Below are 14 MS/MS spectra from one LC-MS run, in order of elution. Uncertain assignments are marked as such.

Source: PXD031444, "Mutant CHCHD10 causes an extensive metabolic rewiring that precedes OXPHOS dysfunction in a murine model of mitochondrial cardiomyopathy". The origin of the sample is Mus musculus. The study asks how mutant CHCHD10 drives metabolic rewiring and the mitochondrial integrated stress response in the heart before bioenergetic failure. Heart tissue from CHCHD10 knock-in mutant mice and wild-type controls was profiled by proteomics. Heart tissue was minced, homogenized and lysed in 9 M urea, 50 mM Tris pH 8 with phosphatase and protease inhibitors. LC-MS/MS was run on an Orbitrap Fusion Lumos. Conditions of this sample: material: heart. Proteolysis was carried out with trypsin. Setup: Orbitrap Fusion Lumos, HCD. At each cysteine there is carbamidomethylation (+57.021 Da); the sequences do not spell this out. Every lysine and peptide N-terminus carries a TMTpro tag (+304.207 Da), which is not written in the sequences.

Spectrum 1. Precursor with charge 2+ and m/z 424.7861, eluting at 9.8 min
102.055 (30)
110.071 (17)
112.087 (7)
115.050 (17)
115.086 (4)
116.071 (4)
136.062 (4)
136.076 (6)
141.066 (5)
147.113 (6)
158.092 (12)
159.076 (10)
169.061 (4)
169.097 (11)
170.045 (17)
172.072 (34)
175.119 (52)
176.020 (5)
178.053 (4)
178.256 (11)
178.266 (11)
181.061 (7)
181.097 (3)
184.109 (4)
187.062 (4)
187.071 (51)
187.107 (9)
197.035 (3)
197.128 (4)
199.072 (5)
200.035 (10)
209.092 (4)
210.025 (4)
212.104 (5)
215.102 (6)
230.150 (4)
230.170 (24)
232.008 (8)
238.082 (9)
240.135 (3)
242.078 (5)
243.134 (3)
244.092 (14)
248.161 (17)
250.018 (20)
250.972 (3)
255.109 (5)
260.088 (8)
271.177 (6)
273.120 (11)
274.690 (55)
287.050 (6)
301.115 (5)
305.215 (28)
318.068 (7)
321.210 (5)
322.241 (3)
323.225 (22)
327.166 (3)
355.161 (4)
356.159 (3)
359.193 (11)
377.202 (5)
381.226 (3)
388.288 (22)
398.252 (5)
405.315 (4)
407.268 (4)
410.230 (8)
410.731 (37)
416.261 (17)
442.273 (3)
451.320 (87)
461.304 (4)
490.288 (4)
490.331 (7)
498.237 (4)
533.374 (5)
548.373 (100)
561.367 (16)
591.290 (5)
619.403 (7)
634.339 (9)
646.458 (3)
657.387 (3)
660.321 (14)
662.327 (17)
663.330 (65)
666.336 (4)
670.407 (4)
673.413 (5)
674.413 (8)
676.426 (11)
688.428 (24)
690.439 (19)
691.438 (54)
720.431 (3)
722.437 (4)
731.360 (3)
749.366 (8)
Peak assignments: none made
Proposed peptide: not identified
Neutral mass: 847.558 Da

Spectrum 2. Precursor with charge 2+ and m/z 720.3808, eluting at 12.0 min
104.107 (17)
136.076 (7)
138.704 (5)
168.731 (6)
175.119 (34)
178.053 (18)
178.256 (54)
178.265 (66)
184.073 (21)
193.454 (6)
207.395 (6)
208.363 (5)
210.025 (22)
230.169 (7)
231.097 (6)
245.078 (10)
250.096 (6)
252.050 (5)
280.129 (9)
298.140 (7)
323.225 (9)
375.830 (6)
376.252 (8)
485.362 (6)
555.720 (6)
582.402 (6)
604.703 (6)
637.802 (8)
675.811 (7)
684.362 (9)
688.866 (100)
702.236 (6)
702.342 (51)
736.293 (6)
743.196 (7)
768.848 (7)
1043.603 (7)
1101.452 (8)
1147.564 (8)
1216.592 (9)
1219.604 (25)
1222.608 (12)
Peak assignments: none made
Proposed peptide: no reliable match
Neutral mass: 1438.747 Da

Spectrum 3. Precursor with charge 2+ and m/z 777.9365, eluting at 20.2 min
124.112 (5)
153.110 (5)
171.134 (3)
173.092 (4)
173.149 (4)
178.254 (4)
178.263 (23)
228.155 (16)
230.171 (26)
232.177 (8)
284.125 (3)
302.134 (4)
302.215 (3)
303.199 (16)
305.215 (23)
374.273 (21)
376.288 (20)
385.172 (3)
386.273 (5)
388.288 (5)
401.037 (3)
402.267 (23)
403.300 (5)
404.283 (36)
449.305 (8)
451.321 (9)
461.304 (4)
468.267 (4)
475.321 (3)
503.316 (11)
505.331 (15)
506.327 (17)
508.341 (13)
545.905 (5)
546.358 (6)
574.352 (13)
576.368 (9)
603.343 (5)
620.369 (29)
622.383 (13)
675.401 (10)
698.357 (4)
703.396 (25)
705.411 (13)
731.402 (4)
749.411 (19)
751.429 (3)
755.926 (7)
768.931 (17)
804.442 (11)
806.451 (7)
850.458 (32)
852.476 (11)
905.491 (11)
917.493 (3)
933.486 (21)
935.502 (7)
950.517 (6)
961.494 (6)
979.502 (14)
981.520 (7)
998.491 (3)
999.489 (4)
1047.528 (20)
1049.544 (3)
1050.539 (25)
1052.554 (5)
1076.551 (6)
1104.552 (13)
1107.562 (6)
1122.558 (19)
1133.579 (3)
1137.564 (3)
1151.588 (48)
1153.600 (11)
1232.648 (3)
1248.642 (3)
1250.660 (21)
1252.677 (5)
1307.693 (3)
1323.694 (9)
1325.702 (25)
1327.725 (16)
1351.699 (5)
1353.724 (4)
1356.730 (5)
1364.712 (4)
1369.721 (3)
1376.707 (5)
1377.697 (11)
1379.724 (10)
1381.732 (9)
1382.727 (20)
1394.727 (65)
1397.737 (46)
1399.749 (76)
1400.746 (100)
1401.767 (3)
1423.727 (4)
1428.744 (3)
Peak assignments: {"451.321": "y1 +K", "508.341": "y2 +G", "751.429": "y4 +QD", "1151.588": "y8", "404.283": "b1 +V", "475.321": "b2 +A", "804.442": "b5 +DVD", "1047.528": "b7 +QD", "1104.552": "b8 +G", "1133.579": "y8-H2O", "376.288": "a1", "1076.551": "a8", "768.931": "prec-H2O²⁺", "305.215": "tag ion"}
Proposed peptide: VADVDQDGK [about even]
Neutral mass: 1553.858 Da

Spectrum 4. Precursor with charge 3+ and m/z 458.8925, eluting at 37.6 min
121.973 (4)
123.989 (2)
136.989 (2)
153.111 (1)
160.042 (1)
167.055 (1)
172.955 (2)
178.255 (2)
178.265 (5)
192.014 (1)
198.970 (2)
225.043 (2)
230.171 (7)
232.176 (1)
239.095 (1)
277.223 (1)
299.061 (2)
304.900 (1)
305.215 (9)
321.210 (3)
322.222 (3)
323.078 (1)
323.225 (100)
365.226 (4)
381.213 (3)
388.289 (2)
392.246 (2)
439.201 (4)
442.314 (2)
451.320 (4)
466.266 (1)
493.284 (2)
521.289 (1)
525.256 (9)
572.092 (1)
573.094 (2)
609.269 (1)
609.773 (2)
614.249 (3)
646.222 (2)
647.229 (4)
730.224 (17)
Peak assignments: none made
Proposed peptide: none found
Neutral mass: 1373.656 Da

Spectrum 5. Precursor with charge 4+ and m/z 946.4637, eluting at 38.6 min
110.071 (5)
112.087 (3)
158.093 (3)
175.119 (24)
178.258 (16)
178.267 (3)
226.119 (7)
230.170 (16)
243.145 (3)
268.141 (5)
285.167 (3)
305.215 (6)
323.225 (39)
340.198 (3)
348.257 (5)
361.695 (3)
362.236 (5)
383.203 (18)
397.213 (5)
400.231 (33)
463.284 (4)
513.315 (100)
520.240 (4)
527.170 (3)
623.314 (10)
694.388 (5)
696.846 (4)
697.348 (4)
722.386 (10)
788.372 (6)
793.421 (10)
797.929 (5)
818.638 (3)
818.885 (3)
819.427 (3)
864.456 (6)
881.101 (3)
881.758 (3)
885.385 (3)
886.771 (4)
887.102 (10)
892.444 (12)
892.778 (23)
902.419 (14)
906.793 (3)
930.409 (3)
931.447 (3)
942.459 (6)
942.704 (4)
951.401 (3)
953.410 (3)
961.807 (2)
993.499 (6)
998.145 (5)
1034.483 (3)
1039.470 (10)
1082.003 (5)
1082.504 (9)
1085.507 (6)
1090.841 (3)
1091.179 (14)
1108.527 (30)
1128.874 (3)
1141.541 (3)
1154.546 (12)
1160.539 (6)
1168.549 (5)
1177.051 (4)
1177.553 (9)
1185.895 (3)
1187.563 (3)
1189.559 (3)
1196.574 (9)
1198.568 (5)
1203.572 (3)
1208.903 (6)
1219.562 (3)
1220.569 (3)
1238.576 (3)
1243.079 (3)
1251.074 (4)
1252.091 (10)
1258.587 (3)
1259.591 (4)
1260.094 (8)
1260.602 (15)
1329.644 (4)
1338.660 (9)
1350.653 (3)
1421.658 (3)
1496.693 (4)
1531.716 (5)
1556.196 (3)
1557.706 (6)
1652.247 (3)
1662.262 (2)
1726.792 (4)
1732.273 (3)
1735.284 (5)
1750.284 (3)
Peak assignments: none made
Proposed peptide: none found
Neutral mass: 3781.826 Da

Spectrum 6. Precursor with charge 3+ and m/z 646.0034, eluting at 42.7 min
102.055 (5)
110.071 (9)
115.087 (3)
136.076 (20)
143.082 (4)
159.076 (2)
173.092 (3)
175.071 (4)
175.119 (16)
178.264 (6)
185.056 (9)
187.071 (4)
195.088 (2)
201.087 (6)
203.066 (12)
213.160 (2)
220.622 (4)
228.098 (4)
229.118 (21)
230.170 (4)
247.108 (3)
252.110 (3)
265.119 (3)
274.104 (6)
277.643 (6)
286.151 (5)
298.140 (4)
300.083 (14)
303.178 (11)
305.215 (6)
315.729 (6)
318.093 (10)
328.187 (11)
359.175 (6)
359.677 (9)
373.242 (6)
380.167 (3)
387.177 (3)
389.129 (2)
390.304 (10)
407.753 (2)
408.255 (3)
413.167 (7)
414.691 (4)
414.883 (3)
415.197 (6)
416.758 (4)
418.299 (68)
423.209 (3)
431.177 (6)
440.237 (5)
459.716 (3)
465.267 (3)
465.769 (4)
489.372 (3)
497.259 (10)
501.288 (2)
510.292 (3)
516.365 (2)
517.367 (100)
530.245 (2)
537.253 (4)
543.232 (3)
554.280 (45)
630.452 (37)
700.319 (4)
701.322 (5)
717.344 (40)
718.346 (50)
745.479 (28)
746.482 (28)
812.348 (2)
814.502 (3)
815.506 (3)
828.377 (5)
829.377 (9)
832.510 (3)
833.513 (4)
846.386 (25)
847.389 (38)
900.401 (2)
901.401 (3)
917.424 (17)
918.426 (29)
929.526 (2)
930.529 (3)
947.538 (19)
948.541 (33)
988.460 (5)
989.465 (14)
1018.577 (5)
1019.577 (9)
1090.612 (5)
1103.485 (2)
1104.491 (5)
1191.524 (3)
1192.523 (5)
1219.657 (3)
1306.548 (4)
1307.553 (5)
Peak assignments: none made
Proposed peptide: unassigned
Neutral mass: 1934.988 Da
Several fragments fit a peptide of similar m/z: IVLDSDAAEYGGHQR/3 at m/z 645.67, with y1 175.119, y2 303.178, y3 440.237, y4 497.259, b2 517.367, y5 554.280, b3 630.452, y6 717.344, b4 745.479, b5 832.510, y7 846.386, y8 917.424, b6 947.538, y9 988.460, b7 1018.577, y10 1103.485

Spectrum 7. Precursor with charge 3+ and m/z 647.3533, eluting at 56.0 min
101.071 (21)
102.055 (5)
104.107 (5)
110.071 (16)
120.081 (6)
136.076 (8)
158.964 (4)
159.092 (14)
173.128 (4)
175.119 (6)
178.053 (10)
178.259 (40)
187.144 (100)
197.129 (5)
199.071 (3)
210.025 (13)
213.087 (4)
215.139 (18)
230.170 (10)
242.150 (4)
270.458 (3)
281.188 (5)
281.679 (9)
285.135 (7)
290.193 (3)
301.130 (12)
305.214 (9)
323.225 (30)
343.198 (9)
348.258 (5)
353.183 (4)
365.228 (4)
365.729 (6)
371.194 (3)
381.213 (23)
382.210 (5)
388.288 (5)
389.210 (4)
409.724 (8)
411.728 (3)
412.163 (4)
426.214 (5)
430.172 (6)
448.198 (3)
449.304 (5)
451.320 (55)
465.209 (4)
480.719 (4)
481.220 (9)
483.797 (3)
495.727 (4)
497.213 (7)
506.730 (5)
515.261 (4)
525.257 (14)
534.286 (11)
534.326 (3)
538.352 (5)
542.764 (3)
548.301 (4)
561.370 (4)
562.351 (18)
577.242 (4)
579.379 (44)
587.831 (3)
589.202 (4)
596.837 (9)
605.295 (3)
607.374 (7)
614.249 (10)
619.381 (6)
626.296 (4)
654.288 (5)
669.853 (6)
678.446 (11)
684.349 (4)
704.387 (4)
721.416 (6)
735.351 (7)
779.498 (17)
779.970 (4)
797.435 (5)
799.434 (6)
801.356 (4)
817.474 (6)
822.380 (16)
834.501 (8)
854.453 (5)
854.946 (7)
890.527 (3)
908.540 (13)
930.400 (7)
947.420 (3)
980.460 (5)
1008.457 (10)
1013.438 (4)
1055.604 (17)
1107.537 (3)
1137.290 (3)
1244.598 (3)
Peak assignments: none made
Proposed peptide: unknown
Neutral mass: 1939.038 Da

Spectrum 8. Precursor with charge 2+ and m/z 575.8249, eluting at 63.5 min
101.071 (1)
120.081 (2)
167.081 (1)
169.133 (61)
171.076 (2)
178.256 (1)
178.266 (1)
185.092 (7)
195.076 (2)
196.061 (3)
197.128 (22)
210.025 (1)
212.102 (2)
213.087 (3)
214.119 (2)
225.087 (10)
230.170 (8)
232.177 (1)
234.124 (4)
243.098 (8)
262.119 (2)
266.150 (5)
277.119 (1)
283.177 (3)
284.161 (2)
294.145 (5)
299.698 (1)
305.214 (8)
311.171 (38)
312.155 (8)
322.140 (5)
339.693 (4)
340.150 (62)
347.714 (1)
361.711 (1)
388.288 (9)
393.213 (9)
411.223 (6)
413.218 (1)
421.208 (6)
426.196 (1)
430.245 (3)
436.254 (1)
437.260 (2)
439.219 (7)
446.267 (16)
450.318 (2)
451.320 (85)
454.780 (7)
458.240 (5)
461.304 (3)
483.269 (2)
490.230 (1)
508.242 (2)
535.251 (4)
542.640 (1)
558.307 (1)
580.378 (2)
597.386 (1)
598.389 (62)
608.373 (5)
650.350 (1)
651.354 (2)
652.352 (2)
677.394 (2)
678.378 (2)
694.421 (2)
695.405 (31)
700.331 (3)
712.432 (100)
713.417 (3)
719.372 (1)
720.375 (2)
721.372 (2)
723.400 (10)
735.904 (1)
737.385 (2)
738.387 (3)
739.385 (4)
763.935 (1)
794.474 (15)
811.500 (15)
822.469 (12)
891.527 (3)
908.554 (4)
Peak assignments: none made
Proposed peptide: not identified
Neutral mass: 1149.635 Da

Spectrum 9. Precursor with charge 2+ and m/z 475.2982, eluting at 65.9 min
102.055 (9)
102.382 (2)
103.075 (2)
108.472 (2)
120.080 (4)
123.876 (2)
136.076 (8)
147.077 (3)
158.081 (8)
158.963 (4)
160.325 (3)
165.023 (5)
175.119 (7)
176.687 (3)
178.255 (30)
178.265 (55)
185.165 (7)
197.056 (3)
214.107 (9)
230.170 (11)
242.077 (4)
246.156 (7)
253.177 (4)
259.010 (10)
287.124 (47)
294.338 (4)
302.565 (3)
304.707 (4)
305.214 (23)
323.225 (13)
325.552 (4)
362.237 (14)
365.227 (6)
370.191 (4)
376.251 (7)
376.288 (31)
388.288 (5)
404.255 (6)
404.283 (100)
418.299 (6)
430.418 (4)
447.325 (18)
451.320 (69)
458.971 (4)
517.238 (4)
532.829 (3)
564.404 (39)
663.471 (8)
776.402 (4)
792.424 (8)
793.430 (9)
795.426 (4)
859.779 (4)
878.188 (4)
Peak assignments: none made
Proposed peptide: unassigned
Neutral mass: 948.582 Da

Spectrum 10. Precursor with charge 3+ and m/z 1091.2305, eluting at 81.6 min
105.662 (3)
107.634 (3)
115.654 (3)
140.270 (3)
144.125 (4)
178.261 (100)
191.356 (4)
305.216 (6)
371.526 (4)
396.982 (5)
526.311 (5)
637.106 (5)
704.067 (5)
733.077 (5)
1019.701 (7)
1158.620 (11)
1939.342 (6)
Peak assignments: none made
Proposed peptide: unassigned
Neutral mass: 3270.670 Da

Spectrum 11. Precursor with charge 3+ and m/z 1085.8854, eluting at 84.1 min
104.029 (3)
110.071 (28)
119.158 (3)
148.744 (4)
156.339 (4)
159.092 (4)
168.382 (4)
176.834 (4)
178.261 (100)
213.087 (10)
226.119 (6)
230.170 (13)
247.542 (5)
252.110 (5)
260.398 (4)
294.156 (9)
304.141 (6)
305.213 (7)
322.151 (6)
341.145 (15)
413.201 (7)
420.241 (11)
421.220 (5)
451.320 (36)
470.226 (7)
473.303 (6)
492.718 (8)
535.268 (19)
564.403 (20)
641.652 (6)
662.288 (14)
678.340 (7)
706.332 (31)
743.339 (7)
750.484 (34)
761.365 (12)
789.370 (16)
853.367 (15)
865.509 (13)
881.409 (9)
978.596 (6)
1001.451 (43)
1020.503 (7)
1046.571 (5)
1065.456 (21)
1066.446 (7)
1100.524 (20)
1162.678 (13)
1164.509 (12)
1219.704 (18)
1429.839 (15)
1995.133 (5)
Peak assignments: none made
Proposed peptide: unknown
Neutral mass: 3254.634 Da
Several fragments fit a peptide of similar m/z: DDGNM(ox)PDVPSHPQDPLGPSLDWLK/3 at m/z 1085.55, with y1 451.320, b2 535.268, y2 564.403, b4 706.332, y3 750.484, b5 853.367, y4 865.509, y5 978.596, y7 1162.678, b8 1164.509, y8 1219.704, y10 1429.839

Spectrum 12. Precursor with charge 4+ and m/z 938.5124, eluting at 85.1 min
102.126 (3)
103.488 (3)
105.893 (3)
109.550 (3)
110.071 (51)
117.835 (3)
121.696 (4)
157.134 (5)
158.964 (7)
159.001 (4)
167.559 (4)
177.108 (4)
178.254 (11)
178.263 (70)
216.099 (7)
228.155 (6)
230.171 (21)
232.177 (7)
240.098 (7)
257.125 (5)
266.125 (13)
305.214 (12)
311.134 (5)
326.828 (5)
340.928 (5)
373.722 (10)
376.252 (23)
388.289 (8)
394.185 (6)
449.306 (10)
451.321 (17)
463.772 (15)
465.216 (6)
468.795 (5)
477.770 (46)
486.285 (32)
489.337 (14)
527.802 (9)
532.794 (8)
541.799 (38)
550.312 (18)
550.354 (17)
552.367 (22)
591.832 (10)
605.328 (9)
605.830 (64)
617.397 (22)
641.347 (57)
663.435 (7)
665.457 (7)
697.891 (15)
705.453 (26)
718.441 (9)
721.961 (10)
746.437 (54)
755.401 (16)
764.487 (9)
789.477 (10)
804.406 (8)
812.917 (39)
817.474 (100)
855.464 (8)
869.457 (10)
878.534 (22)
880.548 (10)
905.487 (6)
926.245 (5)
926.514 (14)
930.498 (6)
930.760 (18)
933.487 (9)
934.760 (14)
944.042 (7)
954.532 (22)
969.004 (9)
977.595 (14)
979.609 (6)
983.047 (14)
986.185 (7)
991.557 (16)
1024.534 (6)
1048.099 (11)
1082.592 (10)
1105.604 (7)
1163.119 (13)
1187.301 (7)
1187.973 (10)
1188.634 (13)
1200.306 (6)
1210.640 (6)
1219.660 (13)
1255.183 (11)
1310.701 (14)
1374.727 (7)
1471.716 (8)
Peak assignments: {"451.321": "y1 +K", "552.367": "y2 +T", "665.457": "y3 +L", "880.548": "y5 +NT", "979.609": "y6 +V", "376.252": "b1 +A", "489.337": "b2 +L", "617.397": "b3 +Q", "746.437": "b4 +E", "817.474": "b5 +A", "954.532": "b6 +H", "477.770": "b6²⁺", "1082.592": "b7 +Q", "541.799": "b7²⁺", "1210.640": "b8 +Q", "605.830": "b8²⁺", "532.794": "b7-H2O²⁺", "718.441": "a4", "789.477": "a5", "394.185": "int HQQ", "110.071": "imm(H)", "305.214": "tag ion"}
Proposed peptide: ALQEAHQQTLDDLQAEEDKVNTLTK [almost certain]
Elemental formula: C143[13C]21H271N37[15N]6O55
Calculated mass: 3750.0257 Da
Neutral mass: 3750.020 Da

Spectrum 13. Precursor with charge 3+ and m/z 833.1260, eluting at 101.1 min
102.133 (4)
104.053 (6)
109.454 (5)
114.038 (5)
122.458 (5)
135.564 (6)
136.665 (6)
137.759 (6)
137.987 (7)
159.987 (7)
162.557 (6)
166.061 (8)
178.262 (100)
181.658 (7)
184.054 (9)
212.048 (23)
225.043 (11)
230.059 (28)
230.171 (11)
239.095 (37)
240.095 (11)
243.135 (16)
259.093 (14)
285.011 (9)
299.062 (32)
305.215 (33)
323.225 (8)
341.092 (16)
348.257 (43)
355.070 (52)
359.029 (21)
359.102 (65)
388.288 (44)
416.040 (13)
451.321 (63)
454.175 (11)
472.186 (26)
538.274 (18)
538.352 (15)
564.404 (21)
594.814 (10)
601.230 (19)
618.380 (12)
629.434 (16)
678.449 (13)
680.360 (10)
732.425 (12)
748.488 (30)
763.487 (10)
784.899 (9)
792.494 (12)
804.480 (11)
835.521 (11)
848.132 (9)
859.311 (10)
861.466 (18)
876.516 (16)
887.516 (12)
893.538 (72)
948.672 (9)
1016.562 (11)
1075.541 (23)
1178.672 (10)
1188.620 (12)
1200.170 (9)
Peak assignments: {"451.321": "y1 +K", "538.352": "y2 +S", "748.488": "y4 +PL", "835.521": "y5 +S", "1178.672": "y8 +VED", "618.380": "b3 +AEI", "732.425": "b4 +N", "861.466": "b5 +E", "1075.541": "b7-H2O", "1188.620": "b8-H2O", "348.257": "a1", "104.053": "imm(M)", "305.215": "tag ion"}
Proposed peptide: AEINEMTIIVEDSPLSK [more likely than not]
Neutral mass: 2496.356 Da

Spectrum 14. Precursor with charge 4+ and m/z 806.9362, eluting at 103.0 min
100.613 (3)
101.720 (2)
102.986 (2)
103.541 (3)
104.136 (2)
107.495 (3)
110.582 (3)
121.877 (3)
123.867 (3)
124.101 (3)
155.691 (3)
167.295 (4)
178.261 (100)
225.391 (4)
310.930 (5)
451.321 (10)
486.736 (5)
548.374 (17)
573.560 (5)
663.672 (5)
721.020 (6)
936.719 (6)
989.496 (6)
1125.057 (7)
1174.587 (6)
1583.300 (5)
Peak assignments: none made
Proposed peptide: no confident match
Neutral mass: 3223.716 Da